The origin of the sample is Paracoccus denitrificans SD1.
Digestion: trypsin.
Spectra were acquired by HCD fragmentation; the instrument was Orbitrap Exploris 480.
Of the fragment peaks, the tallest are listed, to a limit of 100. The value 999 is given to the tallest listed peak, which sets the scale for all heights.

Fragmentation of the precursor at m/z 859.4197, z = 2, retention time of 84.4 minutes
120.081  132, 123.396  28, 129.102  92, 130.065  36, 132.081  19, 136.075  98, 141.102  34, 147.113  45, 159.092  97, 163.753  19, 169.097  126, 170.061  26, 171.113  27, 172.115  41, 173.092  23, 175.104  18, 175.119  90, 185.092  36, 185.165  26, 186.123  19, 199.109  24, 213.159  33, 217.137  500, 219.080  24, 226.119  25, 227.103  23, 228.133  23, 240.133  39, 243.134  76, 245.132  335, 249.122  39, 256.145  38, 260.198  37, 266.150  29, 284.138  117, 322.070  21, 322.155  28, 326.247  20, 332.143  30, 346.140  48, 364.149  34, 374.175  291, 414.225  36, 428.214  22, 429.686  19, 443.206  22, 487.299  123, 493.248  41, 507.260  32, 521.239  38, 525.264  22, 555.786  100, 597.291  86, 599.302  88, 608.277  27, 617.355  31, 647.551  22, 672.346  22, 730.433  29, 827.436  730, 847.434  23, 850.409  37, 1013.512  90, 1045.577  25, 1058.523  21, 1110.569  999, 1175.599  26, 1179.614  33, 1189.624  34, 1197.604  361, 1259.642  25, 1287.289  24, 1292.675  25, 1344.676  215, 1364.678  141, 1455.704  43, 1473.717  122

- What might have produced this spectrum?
  - MIEFSPWPQDLAQR [confident]

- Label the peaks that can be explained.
  175.119 [y1+ +R]; 487.299 [y4+ +LAQ]; 827.436 [y7+ +PQD]; 414.225 [y7++]; 1013.512 [y8+ +W]; 507.260 [y8++]; 1110.569 [y9+ +P]; 555.786 [y9++]; 1197.604 [y10+ +S]; 599.302 [y10++]; 1344.676 [y11+ +F]; 1473.717 [y12+ +E]; 245.132 [b2+ +MI]; 374.175 [b3+ +E]; 521.239 [b4+ +F]; 608.277 [b5+ +S]; 1179.614 [y10-H2O+]; 1455.704 [y12-H2O+]; 217.137 [a2+]; 493.248 [a4+]; 850.409 [prec-H2O++]; 185.092 [internal SP]; 226.119 [internal PQ]; 243.134 [internal IE]; 256.145 [internal PW-CO]; 284.138 [internal PW]; 346.140 [internal EFS-H2O]; 364.149 [internal EFS]; 428.214 [internal QDLA]; 525.264 [internal PQDLA]; 120.081 [F immonium]; 159.092 [W immonium]

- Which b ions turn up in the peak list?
  b2, b3, b4 and b5.

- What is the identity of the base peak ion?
  You are looking at y9+ at m/z 1110.569, which corresponds to the last 9 residues (PWPQDLAQR), charge 1+.

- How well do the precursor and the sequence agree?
  The m/z should be 859.4220 in theory, so the error is -2.6 ppm.

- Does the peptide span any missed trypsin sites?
  None.